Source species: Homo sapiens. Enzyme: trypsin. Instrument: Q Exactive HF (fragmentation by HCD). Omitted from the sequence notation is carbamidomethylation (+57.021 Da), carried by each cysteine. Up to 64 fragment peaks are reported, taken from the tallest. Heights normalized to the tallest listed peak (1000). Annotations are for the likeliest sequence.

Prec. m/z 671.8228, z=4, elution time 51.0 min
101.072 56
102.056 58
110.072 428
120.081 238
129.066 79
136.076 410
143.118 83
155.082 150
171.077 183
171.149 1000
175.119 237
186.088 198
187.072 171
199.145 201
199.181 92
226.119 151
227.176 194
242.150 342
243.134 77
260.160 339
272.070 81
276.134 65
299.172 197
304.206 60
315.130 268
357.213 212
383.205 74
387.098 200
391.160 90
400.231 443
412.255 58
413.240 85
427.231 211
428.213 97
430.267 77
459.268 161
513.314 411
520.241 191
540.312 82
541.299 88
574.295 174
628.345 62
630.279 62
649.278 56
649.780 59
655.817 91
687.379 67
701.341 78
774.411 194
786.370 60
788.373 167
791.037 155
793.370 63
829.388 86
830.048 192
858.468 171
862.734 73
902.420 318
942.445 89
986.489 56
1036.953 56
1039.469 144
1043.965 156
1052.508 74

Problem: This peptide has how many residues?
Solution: A total of 22 residues.

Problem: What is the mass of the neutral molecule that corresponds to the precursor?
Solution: 2683.262 Da, calculated as (m/z − 1.00728) × 4.

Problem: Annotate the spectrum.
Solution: y1 (175.12), y3 (400.23), y4 (513.31), y5 (628.35), y6 (788.37), y7 (902.42), y8 (1039.47), y8^2 (520.24), y11^2 (655.82), y17^2 (1043.97), y19^3 (791.04), y20^3 (829.39), b2 (199.15), y3-NH3 (383.21), a2 (171.15), internal-PQ (226.12), imm(Q) (101.07), imm(E) (102.06), imm(H) (110.07), imm(Y) (136.08)

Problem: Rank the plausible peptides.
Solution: VVDQRPINYCETGLHNCDIPQR [0.99]

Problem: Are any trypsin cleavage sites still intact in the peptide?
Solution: It has none.

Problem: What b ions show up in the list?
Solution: b2.

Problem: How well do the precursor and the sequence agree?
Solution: The calculated m/z comes out at 671.8222, for an error of +1.0 ppm.